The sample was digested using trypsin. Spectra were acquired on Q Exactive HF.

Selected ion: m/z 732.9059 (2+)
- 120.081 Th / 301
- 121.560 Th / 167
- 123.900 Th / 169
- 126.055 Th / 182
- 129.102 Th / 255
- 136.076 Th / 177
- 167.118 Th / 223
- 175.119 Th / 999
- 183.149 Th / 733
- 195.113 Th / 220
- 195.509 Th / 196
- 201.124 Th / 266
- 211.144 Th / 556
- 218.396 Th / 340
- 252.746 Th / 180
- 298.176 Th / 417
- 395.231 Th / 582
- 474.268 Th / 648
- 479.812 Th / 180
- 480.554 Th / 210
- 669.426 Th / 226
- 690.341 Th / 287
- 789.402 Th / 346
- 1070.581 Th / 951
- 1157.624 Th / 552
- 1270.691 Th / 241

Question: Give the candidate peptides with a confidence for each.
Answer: PPLSPALVTDAIDR - 99%

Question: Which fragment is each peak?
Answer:
- 175.119: y1
- 474.268: y4
- 690.341: y6
- 789.402: y7
- 1070.581: y10
- 1157.624: y11
- 1270.691: y12
- 195.113: b2
- 395.231: b4
- 167.118: a2
- 183.149: PL-CO internal
- 201.124: LS internal
- 211.144: PL internal
- 298.176: PLS internal

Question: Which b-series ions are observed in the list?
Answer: b2 and b4.

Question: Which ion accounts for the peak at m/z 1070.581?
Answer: For m/z 1070.581, the assignment is y10: the last 10 residues (PALVTDAIDR), charge 1+.